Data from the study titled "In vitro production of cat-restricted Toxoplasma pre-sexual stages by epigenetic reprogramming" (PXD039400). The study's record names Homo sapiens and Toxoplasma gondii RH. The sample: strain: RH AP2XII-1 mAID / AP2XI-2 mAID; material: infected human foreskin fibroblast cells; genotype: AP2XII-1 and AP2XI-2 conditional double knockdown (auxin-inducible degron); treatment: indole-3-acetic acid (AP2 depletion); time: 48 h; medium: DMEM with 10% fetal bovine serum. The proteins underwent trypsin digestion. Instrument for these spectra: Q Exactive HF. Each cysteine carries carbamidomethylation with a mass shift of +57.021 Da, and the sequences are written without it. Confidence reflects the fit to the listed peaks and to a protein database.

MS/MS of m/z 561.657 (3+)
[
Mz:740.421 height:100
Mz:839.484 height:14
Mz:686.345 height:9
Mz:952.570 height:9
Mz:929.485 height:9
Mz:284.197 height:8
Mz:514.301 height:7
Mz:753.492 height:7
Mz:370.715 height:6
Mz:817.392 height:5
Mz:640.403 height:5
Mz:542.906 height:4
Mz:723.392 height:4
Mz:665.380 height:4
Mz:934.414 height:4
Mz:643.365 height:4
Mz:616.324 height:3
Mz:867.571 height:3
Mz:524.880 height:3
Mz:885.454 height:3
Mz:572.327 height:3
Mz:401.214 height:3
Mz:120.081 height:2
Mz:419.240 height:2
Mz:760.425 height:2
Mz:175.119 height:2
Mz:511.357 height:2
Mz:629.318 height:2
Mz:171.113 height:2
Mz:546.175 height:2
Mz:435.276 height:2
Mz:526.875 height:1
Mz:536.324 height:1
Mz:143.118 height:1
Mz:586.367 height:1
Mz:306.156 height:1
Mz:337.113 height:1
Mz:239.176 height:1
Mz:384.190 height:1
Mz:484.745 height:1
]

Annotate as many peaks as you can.
175.12 [y1]; 306.16 [y5-H2O++]; 384.19 [y3-NH3]; 401.21 [y3]; 511.36 [b5]; 514.30 [y4]; 629.32 [y5]; 640.40 [b6]; 686.35 [y6]; 753.49 [b7]; 817.39 [y7]

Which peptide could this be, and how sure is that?
1. KAIVVELLMGDIPER | 0.99

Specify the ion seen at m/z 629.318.
m/z 629.318 corresponds to y5, i.e. the last 5 residues (DIPER), charge 1+.

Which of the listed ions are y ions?
y1, y3, y4, y5, y6 and y7.

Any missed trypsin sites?
1, located after K1.